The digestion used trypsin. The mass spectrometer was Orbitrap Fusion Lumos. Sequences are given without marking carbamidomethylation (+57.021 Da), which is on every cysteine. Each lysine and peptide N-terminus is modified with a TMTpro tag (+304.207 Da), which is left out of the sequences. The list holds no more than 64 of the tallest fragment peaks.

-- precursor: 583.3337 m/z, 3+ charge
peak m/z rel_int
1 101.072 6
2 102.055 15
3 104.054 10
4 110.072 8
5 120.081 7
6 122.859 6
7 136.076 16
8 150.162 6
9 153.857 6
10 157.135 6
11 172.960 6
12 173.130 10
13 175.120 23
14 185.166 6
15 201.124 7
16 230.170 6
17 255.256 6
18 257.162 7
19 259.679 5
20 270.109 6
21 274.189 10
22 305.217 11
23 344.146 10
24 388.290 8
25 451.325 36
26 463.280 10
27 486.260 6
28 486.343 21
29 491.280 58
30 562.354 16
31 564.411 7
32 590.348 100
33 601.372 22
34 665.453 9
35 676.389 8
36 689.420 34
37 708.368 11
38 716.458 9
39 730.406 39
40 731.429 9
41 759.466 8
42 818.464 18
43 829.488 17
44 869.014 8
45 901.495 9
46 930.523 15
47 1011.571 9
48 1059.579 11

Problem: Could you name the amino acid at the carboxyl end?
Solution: Residue: arginine (R).

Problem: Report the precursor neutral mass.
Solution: It is 1746.979 Da, since (m/z − 1.00728) × 3 gives that value.

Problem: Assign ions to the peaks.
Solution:
175.120	y_1
274.189	y_2
486.343	y_4
601.372	y_5
730.406	y_6
829.488	y_7
930.523	y_8
1059.579	y_9
491.280	b_2
590.348	b_3
689.420	b_4
818.464	b_5
257.162	y_2-NH3
901.495	b_6-H2O
463.280	a_2
562.354	a_3
173.130	int TV-CO
201.124	int TV
344.146	int VED
102.055	imm. E
305.217	cleaved tag

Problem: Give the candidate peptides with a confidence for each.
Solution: GEVVETVEDVIVR (0.99)

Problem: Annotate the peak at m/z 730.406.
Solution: m/z 730.406 is due to y_6, that is, the last 6 residues (EDVIVR), charge 1+.

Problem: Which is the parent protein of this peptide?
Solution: Bromodomain-containing protein 8 (Brd8, Q8R3B7), residues 86 to 98.

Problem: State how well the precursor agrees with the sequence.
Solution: Theory gives m/z 583.3302; the error is then +6.0 ppm.